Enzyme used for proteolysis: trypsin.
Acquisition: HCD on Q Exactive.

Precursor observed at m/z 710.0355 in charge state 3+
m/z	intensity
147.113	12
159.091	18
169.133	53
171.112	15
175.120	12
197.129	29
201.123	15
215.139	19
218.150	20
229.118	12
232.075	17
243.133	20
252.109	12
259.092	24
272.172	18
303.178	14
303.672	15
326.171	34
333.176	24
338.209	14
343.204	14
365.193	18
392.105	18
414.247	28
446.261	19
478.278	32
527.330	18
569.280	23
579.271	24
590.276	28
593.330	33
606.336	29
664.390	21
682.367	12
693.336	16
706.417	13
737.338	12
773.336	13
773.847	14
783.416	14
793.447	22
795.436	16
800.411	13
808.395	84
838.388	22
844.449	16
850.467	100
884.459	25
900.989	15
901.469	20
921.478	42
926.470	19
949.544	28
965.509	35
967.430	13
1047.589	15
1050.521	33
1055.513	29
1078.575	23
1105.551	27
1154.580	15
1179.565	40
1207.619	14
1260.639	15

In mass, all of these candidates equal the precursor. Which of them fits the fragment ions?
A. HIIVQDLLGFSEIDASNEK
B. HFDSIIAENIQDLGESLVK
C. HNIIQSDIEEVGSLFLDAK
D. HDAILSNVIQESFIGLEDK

C, which is HNIIQSDIEEVGSLFLDAK.

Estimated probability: 0.99
Marked peaks:
m/z 147.113: y1
m/z 218.150: y2
m/z 333.176: y3
m/z 446.261: y4
m/z 593.330: y5
m/z 706.417: y6
m/z 793.447: y7
m/z 850.467: y8
m/z 949.544: y9
m/z 1078.575: y10
m/z 1207.619: y11
m/z 252.109: b2
m/z 365.193: b3
m/z 478.278: b4
m/z 606.336: b5
m/z 303.672: b5^2+
m/z 808.395: b7
m/z 921.478: b8
m/z 1050.521: b9
m/z 1179.565: b10
m/z 201.123: y2-NH3
m/z 215.139: int(IE-CO)
m/z 229.118: int(DI)
m/z 243.133: int(IE)
m/z 259.092: int(EE)